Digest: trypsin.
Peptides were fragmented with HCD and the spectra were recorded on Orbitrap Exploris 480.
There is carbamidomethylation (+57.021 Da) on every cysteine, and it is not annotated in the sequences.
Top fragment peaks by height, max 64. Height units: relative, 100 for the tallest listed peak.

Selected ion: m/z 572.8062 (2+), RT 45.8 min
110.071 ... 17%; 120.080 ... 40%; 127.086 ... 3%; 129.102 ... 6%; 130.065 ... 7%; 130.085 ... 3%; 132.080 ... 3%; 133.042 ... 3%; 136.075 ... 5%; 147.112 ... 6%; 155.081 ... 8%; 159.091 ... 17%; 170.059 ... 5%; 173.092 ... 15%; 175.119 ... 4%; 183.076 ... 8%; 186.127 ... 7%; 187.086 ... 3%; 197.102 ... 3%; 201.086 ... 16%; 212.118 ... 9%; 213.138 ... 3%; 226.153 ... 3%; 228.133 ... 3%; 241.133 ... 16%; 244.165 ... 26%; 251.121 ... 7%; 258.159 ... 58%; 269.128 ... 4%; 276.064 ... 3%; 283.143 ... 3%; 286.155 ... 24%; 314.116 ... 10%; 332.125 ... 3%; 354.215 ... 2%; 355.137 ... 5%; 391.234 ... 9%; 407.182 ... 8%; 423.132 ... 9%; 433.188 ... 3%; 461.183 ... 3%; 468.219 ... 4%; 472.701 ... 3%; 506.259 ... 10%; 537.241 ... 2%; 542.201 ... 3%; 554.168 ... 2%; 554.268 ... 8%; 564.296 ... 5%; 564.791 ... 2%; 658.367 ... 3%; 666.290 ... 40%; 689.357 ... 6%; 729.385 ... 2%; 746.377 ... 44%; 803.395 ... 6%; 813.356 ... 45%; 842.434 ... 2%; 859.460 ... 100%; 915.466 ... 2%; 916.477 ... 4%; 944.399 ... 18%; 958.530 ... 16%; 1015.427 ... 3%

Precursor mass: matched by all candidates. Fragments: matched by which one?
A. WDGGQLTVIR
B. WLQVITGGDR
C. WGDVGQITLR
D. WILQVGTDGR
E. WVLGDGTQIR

The peptide is WVLGDGTQIR (E). Matched ions (b and y): 2 for A, 2 for B, 2 for C, 2 for D and 6 for E.

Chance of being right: 99%
What each peak is: 859.460 = y8; 258.159 = a2; 746.377 = y7; 286.155 = b2; 159.091 = imm W; 958.530 = y9; 689.357 = y6; 564.296 = prec-NH3²⁺; 175.119 = y1; 842.434 = y8-NH3